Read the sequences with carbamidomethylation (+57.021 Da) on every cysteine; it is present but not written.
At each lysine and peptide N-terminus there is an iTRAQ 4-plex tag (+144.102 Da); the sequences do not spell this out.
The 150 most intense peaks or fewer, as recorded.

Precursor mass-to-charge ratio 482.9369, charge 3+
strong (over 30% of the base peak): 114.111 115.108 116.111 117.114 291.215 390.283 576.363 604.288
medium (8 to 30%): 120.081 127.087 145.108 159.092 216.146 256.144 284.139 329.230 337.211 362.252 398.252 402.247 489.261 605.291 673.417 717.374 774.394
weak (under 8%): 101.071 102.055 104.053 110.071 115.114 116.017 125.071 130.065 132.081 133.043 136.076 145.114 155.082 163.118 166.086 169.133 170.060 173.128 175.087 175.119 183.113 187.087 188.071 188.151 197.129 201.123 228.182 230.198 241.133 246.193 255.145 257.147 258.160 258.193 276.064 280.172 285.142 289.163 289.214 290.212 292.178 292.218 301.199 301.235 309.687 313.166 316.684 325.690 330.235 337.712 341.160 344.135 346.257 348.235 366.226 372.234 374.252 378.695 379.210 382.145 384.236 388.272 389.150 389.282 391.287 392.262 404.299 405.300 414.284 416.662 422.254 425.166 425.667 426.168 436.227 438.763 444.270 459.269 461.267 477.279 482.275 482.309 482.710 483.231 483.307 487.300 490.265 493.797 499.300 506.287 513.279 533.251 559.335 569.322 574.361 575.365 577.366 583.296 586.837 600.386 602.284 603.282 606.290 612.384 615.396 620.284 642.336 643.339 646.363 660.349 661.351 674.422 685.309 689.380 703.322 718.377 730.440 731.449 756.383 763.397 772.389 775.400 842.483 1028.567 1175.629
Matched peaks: 114.111 -> reporter ion, 115.108 -> reporter ion, 115.114 -> reporter ion, 116.111 -> reporter ion, 117.114 -> reporter ion, 127.087 -> int(GP-CO), 133.043 -> immonium C(cam), 145.108 -> tag ion, 155.082 -> int(GP), 159.092 -> immonium W, 188.151 -> a1, 216.146 -> b1, 256.144 -> int(PW-CO), 257.147 -> int(PW-CO) 13C, 276.064 -> int(CD), 280.172 -> y3-NH3²⁺, 284.139 -> int(PW), 285.142 -> int(PW) 13C, 291.215 -> y1, 292.218 -> y1 13C, 301.235 -> a2, 329.230 -> b2, 330.235 -> b2 13C, 337.211 -> y4²⁺, 337.712 -> y4²⁺ 13C, 341.160 -> int(GPW), 389.150 -> int(LCD), 390.283 -> y2, 391.287 -> y2 13C, 461.267 -> a3, 489.261 -> b3, 490.265 -> b3 13C, 559.335 -> y3-NH3, 576.363 -> y3, 577.366 -> y3 13C, 604.288 -> b4, 605.291 -> b4 13C, 606.290 -> b4 13C2, 673.417 -> y4, 674.422 -> y4 13C, 689.380 -> a5, 717.374 -> b5, 718.377 -> b5 13C, 730.440 -> y5, 731.449 -> y5 13C, 756.383 -> b6-H2O, 774.394 -> b6, 775.400 -> b6 13C
Peptide candidates:
1. ALCDLGPWVK, 0.99
PTMs: only the fixed ones; Molecular formula: C61[13C]6H107N15[15N]2O16S; Calculated mass: 1445.7944 Da; Precursor mass error: -3.8 ppm; Share of listed intensity explained: 69%; Backbone bonds with an ion: 9 of 9; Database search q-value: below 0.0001; Organism: Mus musculus; Observed mass: 1445.789 Da

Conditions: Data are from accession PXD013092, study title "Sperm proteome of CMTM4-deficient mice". The sample was obtained from Mus musculus. The sample: material: sperm; itraq mix: Cmtm4 knockout and wild type. Peptides were produced with trypsin as the protease. Mass spectrometer: Q Exactive.